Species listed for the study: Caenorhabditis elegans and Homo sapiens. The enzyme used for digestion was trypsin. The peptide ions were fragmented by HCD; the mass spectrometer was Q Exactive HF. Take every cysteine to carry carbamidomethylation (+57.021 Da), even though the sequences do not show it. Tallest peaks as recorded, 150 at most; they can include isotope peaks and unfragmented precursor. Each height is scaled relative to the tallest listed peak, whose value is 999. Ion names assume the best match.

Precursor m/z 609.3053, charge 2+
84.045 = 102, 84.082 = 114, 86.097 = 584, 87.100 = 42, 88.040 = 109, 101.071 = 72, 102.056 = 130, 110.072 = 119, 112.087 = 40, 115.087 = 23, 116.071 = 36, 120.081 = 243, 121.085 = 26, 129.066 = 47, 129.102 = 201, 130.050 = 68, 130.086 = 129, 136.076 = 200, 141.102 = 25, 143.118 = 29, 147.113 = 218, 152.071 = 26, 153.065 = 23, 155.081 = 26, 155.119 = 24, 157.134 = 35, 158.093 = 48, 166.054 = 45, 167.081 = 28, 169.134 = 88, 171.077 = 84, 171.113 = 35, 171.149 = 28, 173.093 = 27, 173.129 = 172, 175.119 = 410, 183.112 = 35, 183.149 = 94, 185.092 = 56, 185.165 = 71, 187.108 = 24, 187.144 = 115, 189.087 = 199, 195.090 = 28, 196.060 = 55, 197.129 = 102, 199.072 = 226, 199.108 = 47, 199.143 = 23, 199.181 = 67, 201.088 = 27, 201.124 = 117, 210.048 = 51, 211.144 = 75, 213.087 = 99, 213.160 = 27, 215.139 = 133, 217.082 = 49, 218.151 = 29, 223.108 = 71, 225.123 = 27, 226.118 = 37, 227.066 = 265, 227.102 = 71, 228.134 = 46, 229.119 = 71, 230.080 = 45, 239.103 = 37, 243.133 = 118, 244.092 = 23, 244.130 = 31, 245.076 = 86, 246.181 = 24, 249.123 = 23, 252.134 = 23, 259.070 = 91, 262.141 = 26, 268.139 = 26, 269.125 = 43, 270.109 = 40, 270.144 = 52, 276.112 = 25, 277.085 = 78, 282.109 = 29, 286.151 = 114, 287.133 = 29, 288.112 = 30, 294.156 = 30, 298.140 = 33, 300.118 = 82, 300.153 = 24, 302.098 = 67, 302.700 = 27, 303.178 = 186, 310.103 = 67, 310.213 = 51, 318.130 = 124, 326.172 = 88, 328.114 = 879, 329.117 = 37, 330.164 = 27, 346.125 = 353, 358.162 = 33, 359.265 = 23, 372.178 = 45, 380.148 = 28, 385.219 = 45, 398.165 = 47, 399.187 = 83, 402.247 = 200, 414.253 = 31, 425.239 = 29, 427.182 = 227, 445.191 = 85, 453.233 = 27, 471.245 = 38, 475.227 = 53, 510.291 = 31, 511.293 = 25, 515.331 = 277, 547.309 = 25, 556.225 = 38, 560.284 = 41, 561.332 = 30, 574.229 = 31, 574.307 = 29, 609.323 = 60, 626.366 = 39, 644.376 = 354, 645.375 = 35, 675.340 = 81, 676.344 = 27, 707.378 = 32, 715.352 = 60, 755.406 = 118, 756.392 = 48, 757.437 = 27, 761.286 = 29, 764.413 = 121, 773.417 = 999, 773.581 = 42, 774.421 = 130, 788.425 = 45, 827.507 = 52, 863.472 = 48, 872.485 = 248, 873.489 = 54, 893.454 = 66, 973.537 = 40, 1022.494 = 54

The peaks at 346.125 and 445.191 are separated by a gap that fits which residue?
Gap 99.066: valine (V), residue mass 99.068.

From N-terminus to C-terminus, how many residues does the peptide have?
10 residues in total.

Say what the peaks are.
y1 +R 175.119, y2 +Q 303.178, y3 +V 402.247, y4 +L 515.331, y5 +E 644.376, y6 +E 773.417, y7 +V 872.485, y8 +T 973.537, b1 +(+42.01)-S 130.050, b2 +D 245.076, b3 +T 346.125, b4 +V 445.191, y1-17 158.093, y2-17 286.151, y3-17 385.219, y5-18 626.366, y6-18 755.406, y6-17 756.392, b2-18 227.066, b3-18 328.114, b4-18 427.182, b5-18 556.225, a1 102.056, a2 217.082, a3 318.130, TV-28 internal 173.129, TV-18 internal 183.112, LV-28 internal 185.165, TV internal 201.124, LV internal 213.160, EL-28 internal 215.139, EL-18 internal 225.123, VQ internal 228.134, VE internal 229.119, EL internal 243.133, TVE internal 330.164, VEE internal 358.162, EEL internal 372.178, VEEL internal 471.245, immonium E-18 84.045, immonium L/I 86.097, immonium D 88.040, immonium Q 101.071, immonium R-17 112.087, immonium L/I M+1 87.100, b3-18 M+1 329.117, y5 M+1 645.375, y6 M+1 774.421, y7 M+1 873.489

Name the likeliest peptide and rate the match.
* (+42.01)-SDTVEELVQR, probability 99%

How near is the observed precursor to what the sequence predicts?
Expected m/z 609.3040; deviation +2.1 ppm.